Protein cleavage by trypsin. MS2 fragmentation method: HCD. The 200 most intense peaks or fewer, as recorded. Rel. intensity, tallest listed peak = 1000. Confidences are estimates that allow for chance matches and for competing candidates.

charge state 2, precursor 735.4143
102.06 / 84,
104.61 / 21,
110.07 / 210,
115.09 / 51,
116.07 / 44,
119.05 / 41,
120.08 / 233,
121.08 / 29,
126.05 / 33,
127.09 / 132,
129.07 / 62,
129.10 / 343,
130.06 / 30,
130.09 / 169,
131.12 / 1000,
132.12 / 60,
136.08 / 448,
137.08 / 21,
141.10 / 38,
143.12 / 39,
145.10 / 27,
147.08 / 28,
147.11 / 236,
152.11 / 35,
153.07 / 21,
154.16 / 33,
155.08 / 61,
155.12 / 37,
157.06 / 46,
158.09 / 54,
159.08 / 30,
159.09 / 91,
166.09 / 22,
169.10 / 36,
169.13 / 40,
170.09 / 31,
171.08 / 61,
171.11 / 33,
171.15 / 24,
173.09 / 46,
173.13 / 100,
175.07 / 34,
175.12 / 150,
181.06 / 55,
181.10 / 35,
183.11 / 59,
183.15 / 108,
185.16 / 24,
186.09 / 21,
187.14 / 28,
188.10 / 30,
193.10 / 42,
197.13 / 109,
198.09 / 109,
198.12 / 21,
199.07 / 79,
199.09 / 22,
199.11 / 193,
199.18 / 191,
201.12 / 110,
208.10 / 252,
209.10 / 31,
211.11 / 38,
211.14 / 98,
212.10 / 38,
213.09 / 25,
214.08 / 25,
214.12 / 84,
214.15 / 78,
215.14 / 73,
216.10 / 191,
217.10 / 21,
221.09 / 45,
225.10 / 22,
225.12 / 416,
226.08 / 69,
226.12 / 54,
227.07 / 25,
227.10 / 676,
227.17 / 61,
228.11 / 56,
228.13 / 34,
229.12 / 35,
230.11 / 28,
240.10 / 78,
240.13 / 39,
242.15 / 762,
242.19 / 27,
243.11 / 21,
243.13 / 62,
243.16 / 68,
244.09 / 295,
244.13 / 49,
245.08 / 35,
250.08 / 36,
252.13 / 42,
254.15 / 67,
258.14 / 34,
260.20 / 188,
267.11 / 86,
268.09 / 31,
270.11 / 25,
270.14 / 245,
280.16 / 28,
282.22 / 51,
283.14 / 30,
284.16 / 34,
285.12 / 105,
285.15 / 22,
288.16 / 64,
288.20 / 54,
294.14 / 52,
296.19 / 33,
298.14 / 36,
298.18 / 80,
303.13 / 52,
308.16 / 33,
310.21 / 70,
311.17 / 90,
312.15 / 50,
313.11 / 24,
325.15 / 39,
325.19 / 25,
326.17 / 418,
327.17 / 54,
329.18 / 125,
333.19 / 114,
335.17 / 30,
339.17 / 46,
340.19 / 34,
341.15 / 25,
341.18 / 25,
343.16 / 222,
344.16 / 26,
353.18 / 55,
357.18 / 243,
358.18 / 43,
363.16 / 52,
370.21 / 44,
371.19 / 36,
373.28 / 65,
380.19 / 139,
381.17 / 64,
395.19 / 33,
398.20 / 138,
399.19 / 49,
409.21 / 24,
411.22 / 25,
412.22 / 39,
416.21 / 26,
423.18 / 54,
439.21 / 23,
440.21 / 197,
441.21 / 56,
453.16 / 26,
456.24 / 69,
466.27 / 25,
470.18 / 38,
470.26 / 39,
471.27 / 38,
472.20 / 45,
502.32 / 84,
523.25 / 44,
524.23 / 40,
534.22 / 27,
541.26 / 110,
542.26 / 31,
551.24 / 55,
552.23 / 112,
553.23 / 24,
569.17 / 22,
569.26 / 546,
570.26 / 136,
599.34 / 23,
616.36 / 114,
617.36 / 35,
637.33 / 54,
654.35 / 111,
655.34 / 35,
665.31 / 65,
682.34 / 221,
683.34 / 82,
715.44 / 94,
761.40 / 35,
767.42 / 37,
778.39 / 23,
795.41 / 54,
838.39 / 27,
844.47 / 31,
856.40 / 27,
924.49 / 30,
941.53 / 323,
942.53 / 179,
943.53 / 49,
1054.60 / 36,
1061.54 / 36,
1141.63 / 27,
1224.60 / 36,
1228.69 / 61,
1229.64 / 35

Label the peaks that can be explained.
147.11 is y1+ +K; 260.20 is y2+ +I; 373.28 is y3+ +I; 502.32 is y4+ +E; 616.36 is y5+ +N; 715.44 is y6+ +V; 844.47 is y7+ +E; 941.53 is y8+ +P; 242.15 is b2+ +LQ; 329.18 is b3+ +S; 416.21 is b4+ +S; 129.10 is y1-H2O+; 130.09 is y1-NH3+; 242.19 is y2-H2O+; 599.34 is y5-NH3+; 225.12 is b2-NH3+; 311.17 is b3-H2O+; 312.15 is b3-NH3+; 398.20 is b4-H2O+; 399.19 is b4-NH3+; 214.15 is a2+; 270.14 is int. SSL-H2O; 280.16 is int. SLP-H2O; 285.12 is int. QSS-H2O; 288.16 is int. SSL; 298.18 is int. SLP; 303.13 is int. QSS; 308.16 is int. PEV-H2O; 325.15 is int. EVN-H2O; 326.17 is int. PEV; 339.17 is int. NEI-H2O; 340.19 is int. LPE; 343.16 is int. EVN; 357.18 is int. NEI; 440.21 is int. PEVN; 456.24 is int. VNEI; 470.26 is int. NEII; 472.20 is int. EVNE; 569.26 is int. PEVNE; 682.34 is int. PEVNEI; 102.06 is imm. E; 327.17 is int. PEV 13C; 358.18 is int. NEI 13C; 441.21 is int. PEVN 13C; 570.26 is int. PEVNE 13C; 617.36 is y5+ 13C; 683.34 is int. PEVNEI 13C; 942.53 is y8+ 13C; 943.53 is y8+ 13C2

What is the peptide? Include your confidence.
LQSSLPEVNEIIK
Confidence in the match: almost certain, 99%

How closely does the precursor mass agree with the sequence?
The error is +0.2 ppm, given a calculated m/z of 735.4141.